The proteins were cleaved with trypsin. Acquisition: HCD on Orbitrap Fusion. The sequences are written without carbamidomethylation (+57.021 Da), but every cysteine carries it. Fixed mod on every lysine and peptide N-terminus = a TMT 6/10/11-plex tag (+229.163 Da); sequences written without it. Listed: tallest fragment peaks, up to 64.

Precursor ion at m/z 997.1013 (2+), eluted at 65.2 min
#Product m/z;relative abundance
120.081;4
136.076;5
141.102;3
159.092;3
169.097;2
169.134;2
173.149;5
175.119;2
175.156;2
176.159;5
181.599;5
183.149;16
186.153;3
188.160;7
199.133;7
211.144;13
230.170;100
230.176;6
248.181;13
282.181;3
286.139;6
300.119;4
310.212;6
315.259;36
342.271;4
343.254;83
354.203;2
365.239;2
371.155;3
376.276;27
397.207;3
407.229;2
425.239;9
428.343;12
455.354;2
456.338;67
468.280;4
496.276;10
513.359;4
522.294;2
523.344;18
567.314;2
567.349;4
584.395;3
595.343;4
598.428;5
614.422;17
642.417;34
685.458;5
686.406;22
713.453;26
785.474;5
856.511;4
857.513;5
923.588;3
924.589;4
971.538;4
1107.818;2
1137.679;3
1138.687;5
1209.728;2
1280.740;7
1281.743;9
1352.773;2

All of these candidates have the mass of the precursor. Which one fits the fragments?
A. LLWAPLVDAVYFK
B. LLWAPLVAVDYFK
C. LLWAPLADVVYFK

Best fit: A
Matching b and y ions: 13 for A, 10 for B and 10 for C.

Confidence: near certain, 99%
Marked peaks: y1 at 376.28; y2 at 523.34; y3 at 686.41; y4 at 785.47; y5 at 856.51; y6 at 971.54; y9 at 1280.74; b1 at 343.25; b2 at 456.34; b3 at 642.42; b4 at 713.45; b6 at 923.59; b8 at 1137.68; a1 at 315.26; a2 at 428.34; a3 at 614.42; a4 at 685.46; internal AP-CO at 141.10; internal AP at 169.10; internal PL-CO at 183.15; internal PL at 211.14; internal APL at 282.18; internal VDA at 286.14; internal PLV at 310.21; internal PLVD at 425.24; internal PLVDA at 496.28; internal PLVDAV at 595.34; imm. F at 120.08; imm. Y at 136.08; imm. W at 159.09; tag ion at 230.17; b6 isotope at 924.59; y9 isotope at 1281.74